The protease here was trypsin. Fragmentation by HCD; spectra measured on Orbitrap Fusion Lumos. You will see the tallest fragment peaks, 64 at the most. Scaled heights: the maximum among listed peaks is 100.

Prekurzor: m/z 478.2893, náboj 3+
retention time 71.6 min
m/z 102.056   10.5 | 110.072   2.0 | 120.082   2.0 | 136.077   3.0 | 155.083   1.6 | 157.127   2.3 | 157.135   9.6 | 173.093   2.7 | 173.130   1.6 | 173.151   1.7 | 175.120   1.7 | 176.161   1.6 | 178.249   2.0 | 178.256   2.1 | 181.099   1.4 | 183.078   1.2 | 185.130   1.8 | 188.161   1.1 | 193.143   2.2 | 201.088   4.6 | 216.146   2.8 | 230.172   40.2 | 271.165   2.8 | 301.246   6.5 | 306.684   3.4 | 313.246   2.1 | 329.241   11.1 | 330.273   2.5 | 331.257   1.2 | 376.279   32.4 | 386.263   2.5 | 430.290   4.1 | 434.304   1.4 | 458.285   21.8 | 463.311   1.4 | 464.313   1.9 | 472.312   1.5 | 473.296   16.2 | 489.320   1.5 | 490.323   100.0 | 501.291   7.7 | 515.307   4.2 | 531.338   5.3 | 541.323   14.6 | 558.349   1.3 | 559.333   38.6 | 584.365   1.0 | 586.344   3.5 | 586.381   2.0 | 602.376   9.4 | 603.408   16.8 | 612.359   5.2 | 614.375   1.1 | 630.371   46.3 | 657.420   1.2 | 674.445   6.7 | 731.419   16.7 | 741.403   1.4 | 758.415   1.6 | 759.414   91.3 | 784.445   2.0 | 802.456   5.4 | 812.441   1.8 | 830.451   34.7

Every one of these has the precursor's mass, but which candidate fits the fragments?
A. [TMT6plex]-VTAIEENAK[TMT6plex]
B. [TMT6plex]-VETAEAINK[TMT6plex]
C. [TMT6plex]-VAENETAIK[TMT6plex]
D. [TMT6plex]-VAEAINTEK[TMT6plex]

B. Matched b and y ion counts: 3 for A, 10 for B, 2 for C and 2 for D.

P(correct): 0.99
Ion assignments:
490.323 → y2
759.414 → b5
630.371 → b4
230.172 → whole tag
559.333 → b3
830.451 → b6
376.279 → y1
458.285 → b2
603.408 → y3
731.419 → a5
473.296 → y2-17
541.323 → b3-18
329.241 → b1
102.056 → Imm-E
157.135 → internal-AI-28
602.376 → a4
674.445 → y4
301.246 → a1
802.456 → a6
531.338 → a3
612.359 → b4-18
201.088 → internal-AE
430.290 → a2
173.093 → internal-TA
586.381 → y3-17
185.130 → internal-AI
812.441 → b6-18
155.083 → internal-TA-18
472.312 → y2-18
741.403 → b5-18
183.078 → internal-AE-18
657.420 → y4-17